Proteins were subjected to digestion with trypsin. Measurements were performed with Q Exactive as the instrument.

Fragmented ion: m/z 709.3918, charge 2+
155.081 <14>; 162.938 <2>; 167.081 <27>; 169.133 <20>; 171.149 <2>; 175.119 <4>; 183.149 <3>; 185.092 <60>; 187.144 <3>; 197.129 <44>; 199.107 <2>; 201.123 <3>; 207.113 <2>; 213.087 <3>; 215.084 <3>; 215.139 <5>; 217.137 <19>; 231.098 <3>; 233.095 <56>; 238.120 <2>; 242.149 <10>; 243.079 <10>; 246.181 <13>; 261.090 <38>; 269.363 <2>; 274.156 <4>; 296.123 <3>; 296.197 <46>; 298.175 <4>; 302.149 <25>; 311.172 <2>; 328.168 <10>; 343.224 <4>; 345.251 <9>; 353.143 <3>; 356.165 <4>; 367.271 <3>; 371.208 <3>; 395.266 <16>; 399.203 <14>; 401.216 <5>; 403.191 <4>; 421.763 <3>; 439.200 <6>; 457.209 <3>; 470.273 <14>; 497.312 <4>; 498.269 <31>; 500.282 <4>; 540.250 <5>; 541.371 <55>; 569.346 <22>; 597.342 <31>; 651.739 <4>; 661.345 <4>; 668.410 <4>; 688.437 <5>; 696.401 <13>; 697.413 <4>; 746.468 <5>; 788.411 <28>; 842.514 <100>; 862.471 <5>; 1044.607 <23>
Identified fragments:
246.181,y2
345.251,y3
541.371,y5
688.437,y6
842.514,y8
421.763,y8(2+)
1044.607,y10
261.090,b2
243.079,b2-H2O
356.165,b3-H2O
457.209,b4-H2O
233.095,a2
296.197,PVV internal
302.149,PGF internal
395.266,PVVV internal
399.203,PGFP internal
401.216,GFPV internal
498.269,PGFPV internal
597.342,PGFPVV internal
Top candidate: EMITTPGFPVVVK, almost certain
PTMs: none
Elemental formula: C66H108N14O18S
Backbone bonds with an ion: 7 of 12
Order not fixed by the main ion series: E1-M2, P6-G7, P9-V10, V12-K13